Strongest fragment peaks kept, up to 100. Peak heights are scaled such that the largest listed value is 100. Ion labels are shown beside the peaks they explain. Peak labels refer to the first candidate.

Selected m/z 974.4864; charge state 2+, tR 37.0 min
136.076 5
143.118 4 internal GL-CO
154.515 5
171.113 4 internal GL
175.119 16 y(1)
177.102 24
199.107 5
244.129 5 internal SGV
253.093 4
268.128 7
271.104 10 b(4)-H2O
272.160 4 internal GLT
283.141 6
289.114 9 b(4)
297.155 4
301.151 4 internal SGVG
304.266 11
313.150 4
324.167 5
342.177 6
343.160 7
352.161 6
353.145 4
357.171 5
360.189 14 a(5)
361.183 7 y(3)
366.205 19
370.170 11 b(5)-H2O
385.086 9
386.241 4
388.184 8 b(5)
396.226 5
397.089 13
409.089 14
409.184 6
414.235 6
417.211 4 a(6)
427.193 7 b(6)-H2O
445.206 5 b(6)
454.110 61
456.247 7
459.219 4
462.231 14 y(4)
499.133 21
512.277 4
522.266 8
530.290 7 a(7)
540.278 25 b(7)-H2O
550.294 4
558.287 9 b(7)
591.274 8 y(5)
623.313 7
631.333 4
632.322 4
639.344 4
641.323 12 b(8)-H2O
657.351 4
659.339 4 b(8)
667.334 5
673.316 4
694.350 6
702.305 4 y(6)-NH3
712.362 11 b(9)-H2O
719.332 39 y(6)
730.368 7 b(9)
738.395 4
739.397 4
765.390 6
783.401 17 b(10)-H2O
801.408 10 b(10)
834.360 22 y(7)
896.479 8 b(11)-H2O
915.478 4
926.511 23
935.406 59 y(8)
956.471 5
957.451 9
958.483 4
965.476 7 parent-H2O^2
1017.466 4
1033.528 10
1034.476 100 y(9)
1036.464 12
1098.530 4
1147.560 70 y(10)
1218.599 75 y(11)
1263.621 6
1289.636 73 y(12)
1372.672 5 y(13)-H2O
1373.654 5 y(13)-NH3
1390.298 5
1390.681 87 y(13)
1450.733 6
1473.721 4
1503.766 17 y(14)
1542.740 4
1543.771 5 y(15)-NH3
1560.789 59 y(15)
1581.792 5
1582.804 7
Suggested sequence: GSSGVGLTAAIVTDQETGER (almost certain)
Monoisotopic mass: 1946.9545 Da
Error: +1.9 ppm
Bond coverage: 15 of 19
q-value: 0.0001
Protein: MCM2/3/5 family protein (TGGT1_216730, S7VUI4)
Location: 513-532
Protein's organism: Toxoplasma gondii
Observed mass: 1946.958 Da
Order taken from the database: G1-G4, G18-E19

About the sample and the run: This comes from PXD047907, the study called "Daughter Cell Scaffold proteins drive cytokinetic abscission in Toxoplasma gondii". Material from Toxoplasma gondii GT1 was analysed. Experimental condition: material: tachyzoites. Digestion of the proteins employed trypsin. MS instrument: Q Exactive.